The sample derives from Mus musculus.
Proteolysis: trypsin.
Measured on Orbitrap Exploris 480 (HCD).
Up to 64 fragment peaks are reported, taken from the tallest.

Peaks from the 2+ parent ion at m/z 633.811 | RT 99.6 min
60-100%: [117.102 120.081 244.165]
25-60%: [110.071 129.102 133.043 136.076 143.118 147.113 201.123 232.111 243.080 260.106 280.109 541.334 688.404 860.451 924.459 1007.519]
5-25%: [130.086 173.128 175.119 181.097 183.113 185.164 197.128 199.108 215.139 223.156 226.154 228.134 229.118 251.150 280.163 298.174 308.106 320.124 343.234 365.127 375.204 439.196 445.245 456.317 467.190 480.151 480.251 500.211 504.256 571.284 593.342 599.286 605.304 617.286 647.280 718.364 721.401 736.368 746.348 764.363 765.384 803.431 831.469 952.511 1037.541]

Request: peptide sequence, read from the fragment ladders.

Precursor m/z = 633.811, charge = 2+, neutral mass = 1265.607 Da.

y series (read from the C-terminus; start 19.018, water plus a proton):
y1 147.113: +128.095 = K
y2 244.165: +97.052 = P
y3 343.234: +99.069 = V
y5 541.334: +198.100 = a gap consistent with P + T
y6 688.404: +147.070 = F
y7 803.431: +115.027 = D
y8 860.451: +57.020 = G
y9 1007.519: +147.068 = F
From the last y ion up to MH+: 259.10 = a gap consistent with C(+57.02) + V, or M + Q

Result: {259.10}FGDF{198.100}VPK, incomplete where a mass is shown.

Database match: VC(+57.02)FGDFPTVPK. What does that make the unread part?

VC(+57.02) accounts for the 259.10 gap (calc. 259.099).
PT accounts for the 198.100 gap (calc. 198.100).
Peptide mass: 1265.611 Da (calculated).

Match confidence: high
Explained peaks: 147.113 [y1], 244.165 [y2], 343.234 [y3], 541.334 [y5], 688.404 [y6], 803.431 [y7], 860.451 [y8], 1007.519 [y9], 260.106 [b2], 129.102 [y1-H2O], 130.086 [y1-NH3], 226.154 [y2-H2O], 232.111 [a2], 280.163 [int(PTV-H2O)], 298.174 [int(PTV)], 320.124 [int(FGD)], 365.127 [int(C(+57.02)FG)], 445.245 [int(FPTV)], 467.190 [int(FGDF)], 480.151 [int(C(+57.02)FGD)], 120.081 [imm F], 133.043 [imm C(cam)]